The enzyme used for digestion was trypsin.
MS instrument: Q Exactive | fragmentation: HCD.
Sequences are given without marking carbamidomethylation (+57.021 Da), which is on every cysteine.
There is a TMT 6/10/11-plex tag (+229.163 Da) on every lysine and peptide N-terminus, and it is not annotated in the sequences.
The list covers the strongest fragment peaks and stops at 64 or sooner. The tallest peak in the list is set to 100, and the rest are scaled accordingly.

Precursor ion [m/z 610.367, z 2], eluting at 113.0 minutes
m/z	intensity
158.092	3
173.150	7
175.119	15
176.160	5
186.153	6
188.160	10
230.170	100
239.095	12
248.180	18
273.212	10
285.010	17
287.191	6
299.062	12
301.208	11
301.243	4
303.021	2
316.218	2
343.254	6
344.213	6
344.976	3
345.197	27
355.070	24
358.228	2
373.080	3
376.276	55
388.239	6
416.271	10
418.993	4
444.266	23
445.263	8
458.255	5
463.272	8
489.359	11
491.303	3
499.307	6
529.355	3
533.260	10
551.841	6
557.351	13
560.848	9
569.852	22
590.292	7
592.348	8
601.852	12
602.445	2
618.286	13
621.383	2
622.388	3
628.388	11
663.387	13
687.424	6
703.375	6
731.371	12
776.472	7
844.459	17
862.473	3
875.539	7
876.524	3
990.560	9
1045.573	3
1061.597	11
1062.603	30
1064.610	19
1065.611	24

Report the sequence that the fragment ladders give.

The neutral mass is 1218.719 Da for the 2+ precursor at m/z 610.367.

y ions: C-terminus first, starting mass water plus a proton (19.018):
y1 376.276: +357.258 = K(+229.16)
y2 491.303: +115.027 = D
y3 592.348: +101.045 = T
y4 663.387: +71.039 = A
y5 776.472: +113.085 = L/I
y6 875.539: +99.067 = V
Whole peptide (MH+) minus the last y ion: 344.19 = D with the terminal +229.16

b ladder from the N-terminus, baseline proton = 1.007:
b1 345.197: +344.190 = D with the terminal +229.16
b2 444.266: +99.069 = V
b3 557.351: +113.085 = L/I
b4 628.388: +71.037 = A
b6 844.459: +216.071 = a mass that would fit D + T, or E + S
Interval from the last b ion to the full peptide (MH+ less H2O): 357.26 = K(+229.16)

The match is the peptide DVIATDK. Its calculated mass is 1218.723 Da. These steps cannot tell L from I.

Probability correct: 99%
Ion assignments:
- 376.28: y1
- 491.30: y2
- 592.35: y3
- 663.39: y4
- 776.47: y5
- 875.54: y6
- 345.20: b1
- 444.27: b2
- 557.35: b3
- 628.39: b4
- 844.46: b6
- 416.27: a2
- 529.36: a3
- 601.85: prec-NH3++
- 230.17: tag ion